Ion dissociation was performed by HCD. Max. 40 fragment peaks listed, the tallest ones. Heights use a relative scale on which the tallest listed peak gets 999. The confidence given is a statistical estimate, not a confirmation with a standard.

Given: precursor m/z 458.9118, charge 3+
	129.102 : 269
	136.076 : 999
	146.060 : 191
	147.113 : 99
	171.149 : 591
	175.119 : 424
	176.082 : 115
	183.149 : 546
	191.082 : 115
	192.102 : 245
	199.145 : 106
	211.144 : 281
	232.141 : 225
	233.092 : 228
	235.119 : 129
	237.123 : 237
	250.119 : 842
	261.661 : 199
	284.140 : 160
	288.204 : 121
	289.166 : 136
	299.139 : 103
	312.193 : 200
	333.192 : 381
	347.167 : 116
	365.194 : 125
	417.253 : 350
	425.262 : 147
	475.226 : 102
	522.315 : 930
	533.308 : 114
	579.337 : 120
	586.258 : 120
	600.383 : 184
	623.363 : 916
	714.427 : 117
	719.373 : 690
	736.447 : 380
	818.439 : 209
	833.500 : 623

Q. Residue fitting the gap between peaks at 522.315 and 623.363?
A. Measured gap 101.048 versus residue mass 101.048: a match to threonine (T).

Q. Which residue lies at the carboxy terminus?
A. R (arginine).

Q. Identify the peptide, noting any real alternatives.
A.
- NYYTPITPHLR	very high

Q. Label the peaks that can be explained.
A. Y immonium = 136.076; y1 = 175.119; int PI-CO = 183.149; int PI = 211.144; int PH = 235.119; a2 = 250.119; y4++ = 261.661; y2 = 288.204; int TPI = 312.193; y7++ = 417.253; y3 = 425.262; y4 = 522.315; y5 = 623.363; y6 = 736.447; y7 = 833.500

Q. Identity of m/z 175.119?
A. You are looking at y1 at m/z 175.119, which corresponds to the last residue (R), charge 1+.

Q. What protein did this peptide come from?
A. Polypyrimidine tract-binding protein 3 (PTBP3, O95758), residues 112 to 122.

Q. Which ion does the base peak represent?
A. The ion Y immonium accounts for m/z 136.076: the immonium ion of tyrosine.